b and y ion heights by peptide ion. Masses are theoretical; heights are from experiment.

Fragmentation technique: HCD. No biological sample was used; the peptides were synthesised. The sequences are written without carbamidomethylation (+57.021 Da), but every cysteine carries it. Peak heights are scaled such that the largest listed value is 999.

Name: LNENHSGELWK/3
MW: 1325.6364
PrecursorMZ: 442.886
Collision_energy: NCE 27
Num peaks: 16
147.113 130 y1
228.134 70 b2
333.192 110 y2
428.719 90 y7++
446.276 60 y3
485.741 130 y8++
550.262 210 y9++
575.319 10 y4
590.773 100 b10++
607.283 999 y10++
608.279 200 b5
632.340 80 y5
719.372 120 y6
856.431 50 y7
881.375 70 b8
970.474 30 y8

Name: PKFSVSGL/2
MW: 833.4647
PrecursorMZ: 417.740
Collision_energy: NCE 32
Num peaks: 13
132.102 999 y1
189.123 929 y2
226.155 410 b2
276.155 190 y3
323.682 20 b6++
352.192 80 b7++
373.223 160 b3
375.224 20 y4
460.255 120 b4
559.324 110 b5
646.356 100 b6
703.377 170 b7
737.419 140 y7

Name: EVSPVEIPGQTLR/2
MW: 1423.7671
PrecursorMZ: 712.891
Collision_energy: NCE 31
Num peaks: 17
175.119 30 y1
229.118 70 b2
316.150 20 b3
336.195 20 y6++
389.251 20 y3
413.203 150 b4
555.319 110 y10++
574.331 30 y5
598.835 30 y11++
641.314 20 b6
671.383 999 y6
754.398 10 b7
784.468 230 y7
913.510 330 y8
1012.579 90 y9
1109.631 220 y10
1196.663 100 y11

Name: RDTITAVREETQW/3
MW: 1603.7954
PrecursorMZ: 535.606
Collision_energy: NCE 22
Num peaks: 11
205.097 320 y1
294.161 10 b5++
333.156 20 y2
457.264 30 b8++
486.267 30 b4
521.786 20 b9++
586.307 150 b10++
587.315 20 b5
636.831 230 b11++
658.352 20 b6
700.860 999 b12++

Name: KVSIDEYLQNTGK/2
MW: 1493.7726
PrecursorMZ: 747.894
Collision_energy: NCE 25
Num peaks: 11
204.134 143 y2
228.171 285 b2
419.225 285 y4
543.314 285 b5
547.283 143 y5
660.367 143 y6
823.431 143 y7
952.473 285 y8
1067.500 428 y9
1267.616 999 y11
1366.685 285 y12

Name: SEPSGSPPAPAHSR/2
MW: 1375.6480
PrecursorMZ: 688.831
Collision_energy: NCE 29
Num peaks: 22
217.082 60 b2
262.151 30 y2
314.135 10 b3
368.198 20 y7++
399.210 10 y3
416.725 480 y8++
458.188 20 b5
460.241 10 y9++
488.752 20 y10++
532.268 20 y11++
545.220 100 b6
567.300 130 y5
580.794 999 y12++
638.337 20 y6
645.315 10 y13++
735.390 140 y7
810.363 20 b9
832.442 709 y8
919.474 60 y9
976.496 80 y10
1063.528 70 y11
1160.581 100 y12

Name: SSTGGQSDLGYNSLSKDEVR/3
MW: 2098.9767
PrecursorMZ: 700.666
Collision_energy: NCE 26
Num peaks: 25
175.071 140 b2
175.119 40 y1
274.187 100 y2
333.140 20 b4
367.196 10 y6++
390.162 10 b5
403.230 20 y3
467.254 10 y8++
518.221 20 b6
524.275 20 y9++
605.807 40 y10++
634.318 210 y11++
690.859 210 y12++
733.384 60 y6
748.373 230 y13++
791.889 749 y14++
846.468 10 y7
855.918 250 y15++
884.429 490 y16++
912.940 999 y17++
933.500 10 y8
963.464 440 y18++
1006.980 20 y19++
1047.543 40 y9
1267.628 40 y11

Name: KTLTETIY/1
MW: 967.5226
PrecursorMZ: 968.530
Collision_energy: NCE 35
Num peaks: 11
182.081 90 y1
230.150 448 b2
295.165 218 y2
343.234 577 b3
396.213 77 y3
444.282 563 b4
525.255 115 y4
573.324 819 b5
626.303 26 y5
674.372 999 b6
787.456 781 b7

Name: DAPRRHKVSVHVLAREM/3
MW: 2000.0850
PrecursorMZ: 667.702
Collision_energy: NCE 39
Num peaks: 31
150.058 185 y1
187.071 185 b2
279.101 74 y2
298.667 74 b5++
367.196 74 b6++
428.229 481 y7++
431.244 185 b7++
435.202 74 y3
440.225 74 b4
477.763 37 y8++
480.778 37 b8++
506.239 222 y4
521.279 74 y9++
524.294 74 b9++
573.828 74 b10++
596.326 74 b5
619.323 925 y5
634.861 148 y11++
642.358 629 b11++
691.892 296 b12++
703.390 111 y12++
718.392 999 y6
733.385 74 b6
748.434 148 b13++
781.441 111 y13++
783.952 148 b14++
855.451 666 y7
943.536 74 y16++
954.519 111 y8
1041.551 333 y9
1140.619 148 y10

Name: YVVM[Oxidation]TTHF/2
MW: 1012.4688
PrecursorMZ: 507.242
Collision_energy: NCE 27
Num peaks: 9
166.086 220 y1
263.139 450 b2
303.145 60 y2
362.207 50 b3
376.176 220 y6++
505.241 140 y4
652.276 250 y5
751.344 999 y6
850.413 130 y7

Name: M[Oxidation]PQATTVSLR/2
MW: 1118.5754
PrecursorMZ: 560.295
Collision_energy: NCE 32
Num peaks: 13
175.119 220 y1
245.095 190 b2
288.203 20 y2
373.154 170 b3
375.235 360 y3
444.191 120 b4
474.303 270 y4
486.777 470 y9++
575.351 440 y5
676.399 679 y6
747.436 999 y7
875.495 529 y8
972.547 340 y9

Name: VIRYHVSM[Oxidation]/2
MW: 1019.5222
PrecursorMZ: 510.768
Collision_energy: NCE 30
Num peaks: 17
166.053 370 y1
213.160 30 b2
253.085 999 y2
335.195 360 b5++
352.154 140 y3
369.261 110 b3
384.729 280 b6++
428.245 509 b7++
461.234 60 y7++
489.213 40 y4
532.324 60 b4
652.276 30 y5
669.383 729 b5
768.452 599 b6
808.377 110 y6
855.484 120 b7
921.461 30 y7